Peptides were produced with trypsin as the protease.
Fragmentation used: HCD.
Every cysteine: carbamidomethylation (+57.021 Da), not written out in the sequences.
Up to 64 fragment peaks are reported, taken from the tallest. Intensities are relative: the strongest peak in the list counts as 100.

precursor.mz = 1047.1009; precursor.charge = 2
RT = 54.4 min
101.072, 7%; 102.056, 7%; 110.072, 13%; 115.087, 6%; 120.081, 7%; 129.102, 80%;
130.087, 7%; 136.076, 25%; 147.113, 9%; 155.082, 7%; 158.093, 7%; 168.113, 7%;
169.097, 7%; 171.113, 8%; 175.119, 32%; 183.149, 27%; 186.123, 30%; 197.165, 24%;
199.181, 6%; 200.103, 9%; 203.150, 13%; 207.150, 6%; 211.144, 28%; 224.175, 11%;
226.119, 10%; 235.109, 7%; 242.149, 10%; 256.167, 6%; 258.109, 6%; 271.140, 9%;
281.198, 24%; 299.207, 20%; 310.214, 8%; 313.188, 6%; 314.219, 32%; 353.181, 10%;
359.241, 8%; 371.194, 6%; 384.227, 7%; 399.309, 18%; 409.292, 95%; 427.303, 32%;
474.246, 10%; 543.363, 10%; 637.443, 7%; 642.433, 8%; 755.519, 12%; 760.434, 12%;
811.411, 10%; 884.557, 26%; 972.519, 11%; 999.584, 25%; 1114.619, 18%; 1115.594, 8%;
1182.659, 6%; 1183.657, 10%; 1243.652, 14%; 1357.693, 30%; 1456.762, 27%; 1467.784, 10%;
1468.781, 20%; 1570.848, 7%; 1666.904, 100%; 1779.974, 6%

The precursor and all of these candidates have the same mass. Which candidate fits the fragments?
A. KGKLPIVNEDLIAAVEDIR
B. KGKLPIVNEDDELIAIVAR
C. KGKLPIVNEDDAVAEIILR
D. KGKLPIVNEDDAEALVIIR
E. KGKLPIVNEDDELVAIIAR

E
Series b and y, matched ions: 12 for A, 15 for B, 13 for C, 13 for D and 17 for E.

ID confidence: firm, 99%
Peak labels:
- 102.056: immonium E
- 158.093: y1-17
- 168.113: b2-18
- 169.097: b2-17
- 171.113: int(VA)
- 175.119: y1
- 183.149: int(LP-28)
- 186.123: b2
- 211.144: int(LP)
- 299.207: int(GKL)
- 310.214: int(PIV)
- 314.219: b3
- 359.241: y3
- 399.309: a4
- 409.292: b4-18
- 427.303: b4
- 543.363: y5
- 637.443: b6
- 642.433: y6
- 755.519: y7
- 884.557: y8
- 999.584: y9
- 1114.619: y10
- 1243.652: y11
- 1357.693: y12
- 1456.762: y13
- 1666.904: y15
- 1779.974: y16